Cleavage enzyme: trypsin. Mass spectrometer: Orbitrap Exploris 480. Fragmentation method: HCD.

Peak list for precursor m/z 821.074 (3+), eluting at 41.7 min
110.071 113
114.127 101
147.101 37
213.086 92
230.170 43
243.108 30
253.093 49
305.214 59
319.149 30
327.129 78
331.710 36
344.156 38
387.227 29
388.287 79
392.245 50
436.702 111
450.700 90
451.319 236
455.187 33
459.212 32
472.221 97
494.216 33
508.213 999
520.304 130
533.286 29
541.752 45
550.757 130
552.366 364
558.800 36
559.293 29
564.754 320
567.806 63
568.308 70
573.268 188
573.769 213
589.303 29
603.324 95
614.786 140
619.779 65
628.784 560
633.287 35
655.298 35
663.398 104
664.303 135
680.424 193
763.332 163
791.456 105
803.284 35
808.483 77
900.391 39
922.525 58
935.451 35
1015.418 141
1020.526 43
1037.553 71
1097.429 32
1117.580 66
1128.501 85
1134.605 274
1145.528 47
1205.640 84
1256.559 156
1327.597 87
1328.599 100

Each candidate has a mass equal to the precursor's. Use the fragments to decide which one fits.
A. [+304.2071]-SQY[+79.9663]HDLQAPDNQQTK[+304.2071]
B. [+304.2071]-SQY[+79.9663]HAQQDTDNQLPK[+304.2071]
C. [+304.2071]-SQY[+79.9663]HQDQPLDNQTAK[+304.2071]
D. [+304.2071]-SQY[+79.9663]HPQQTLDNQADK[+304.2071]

A. Counting the matched b and y ions gives 23 for A, 6 for B, 6 for C and 6 for D.

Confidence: 0.99
Assigned peaks:
  451.319 y1
  552.366 y2
  680.424 y3
  808.483 y4
  922.525 y5
  1037.553 y6
  1134.605 y7
  567.806 y7(2+)
  1205.640 y8
  603.324 y8(2+)
  392.245 b1
  520.304 b2
  763.332 b3
  900.391 b4
  450.700 b4(2+)
  1015.418 b5
  508.213 b5(2+)
  1128.501 b6
  564.754 b6(2+)
  1256.559 b7
  628.784 b7(2+)
  1327.597 b8
  664.303 b8(2+)
  663.398 y3-NH3
  331.710 y3-H2O(2+)
  791.456 y4-NH3
  1020.526 y6-NH3
  1117.580 y7-NH3
  558.800 y7-H2O(2+)
  559.293 y7-NH3(2+)
  619.779 b7-H2O(2+)
  655.298 b8-H2O(2+)
  213.086 int(PD)
  243.108 int(NQ)
  253.093 int(HD)
  327.129 int(PDN)
  455.187 int(PDNQ)
  110.071 Imm-H
  305.214 tag ion
  568.308 y7(2+) isotope
  1328.599 b8 isotope